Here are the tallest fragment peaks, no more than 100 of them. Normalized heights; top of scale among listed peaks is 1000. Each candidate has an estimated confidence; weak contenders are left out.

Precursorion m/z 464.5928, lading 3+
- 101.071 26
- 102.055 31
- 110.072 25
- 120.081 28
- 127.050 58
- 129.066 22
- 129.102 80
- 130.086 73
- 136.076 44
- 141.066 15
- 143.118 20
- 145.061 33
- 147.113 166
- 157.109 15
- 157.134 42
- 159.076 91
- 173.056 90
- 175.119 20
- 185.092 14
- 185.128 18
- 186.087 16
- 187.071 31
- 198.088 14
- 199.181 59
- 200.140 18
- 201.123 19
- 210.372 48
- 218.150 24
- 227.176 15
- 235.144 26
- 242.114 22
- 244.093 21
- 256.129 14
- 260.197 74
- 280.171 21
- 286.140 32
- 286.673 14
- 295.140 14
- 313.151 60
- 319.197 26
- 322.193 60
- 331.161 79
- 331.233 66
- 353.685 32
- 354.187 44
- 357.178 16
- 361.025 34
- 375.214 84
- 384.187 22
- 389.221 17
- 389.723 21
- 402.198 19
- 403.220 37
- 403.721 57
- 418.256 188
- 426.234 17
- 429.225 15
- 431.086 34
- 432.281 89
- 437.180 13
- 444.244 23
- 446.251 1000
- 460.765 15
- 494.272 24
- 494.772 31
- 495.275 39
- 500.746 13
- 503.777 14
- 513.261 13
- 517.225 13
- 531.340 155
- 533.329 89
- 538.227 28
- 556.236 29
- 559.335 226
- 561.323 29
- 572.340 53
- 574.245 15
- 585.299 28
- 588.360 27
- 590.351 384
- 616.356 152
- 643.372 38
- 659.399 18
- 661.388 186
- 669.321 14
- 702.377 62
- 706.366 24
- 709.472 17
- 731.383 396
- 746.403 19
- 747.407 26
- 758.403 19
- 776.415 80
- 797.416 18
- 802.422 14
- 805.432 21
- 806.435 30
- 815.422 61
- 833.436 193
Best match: RFAAIGDAGTTAIK
Confidence: confident
Modifications: none
Elemental formula: C61H102N18O19
Calculated mass: 1390.7569 Da
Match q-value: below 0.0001
From protein: Protein CbbY, chromosomal (cbbYC, P40119)
Residues: 141-154
Taxon: Cupriavidus necator
Precursor neutral mass: 1390.757 Da
Annotation: 101.07 (int(AG-CO)); 120.08 (imm. F); 129.07 (int(AG)); 129.10 (y1-H2O); 130.09 (y1-NH3); 141.07 (int(GT-H2O)); 145.06 (int(GD-CO)); 147.11 (y1); 157.13 (int(AI-CO)); 159.08 (int(GT)); 173.06 (int(GD)); 185.13 (int(AI)); 187.07 (int(DA)); 244.09 (int(GDA)); 260.20 (y2); 280.17 (b5++); 286.14 (int(IGD)); 286.67 (y6-H2O++); 322.19 (y7-H2O++); 331.16 (int(AGTT)); 331.23 (y3); 357.18 (int(AIGD)); 375.21 (b3); 418.26 (a4); 429.23 (b4-NH3); 432.28 (y4); 446.25 (b4); 531.34 (a5); 533.33 (y5); 559.34 (b5); 572.34 (y6-H2O); 588.36 (a6); 590.35 (y6); 616.36 (b6); 643.37 (y7-H2O); 661.39 (y7); 731.38 (b7); 758.40 (y8-H2O); 776.42 (y8); 802.42 (b8); 815.42 (y9-H2O); 833.44 (y9)
Probably co-isolated: VRHPSEVLSVGQEITAK (4+, m/z 463.26): 218.15 (y2); 319.20 (y3); 561.32 (y5); 706.37 (b6); 746.40 (y7); 805.43 (b7)

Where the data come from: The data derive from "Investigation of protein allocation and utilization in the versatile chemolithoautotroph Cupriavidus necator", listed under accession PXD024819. Sample from Cupriavidus necator H16. Recorded for this sample: strain: H16 (DSM 428); genome: GCA_000009285.2; material: whole cells; setting: chemostat steady state; medium: minimal medium, ammonium limitation (fructose carbon source); dilution rate: 0.25 per hour. Enzymatic digestion was performed using trypsin. These are HCD spectra acquired on Q Exactive HF.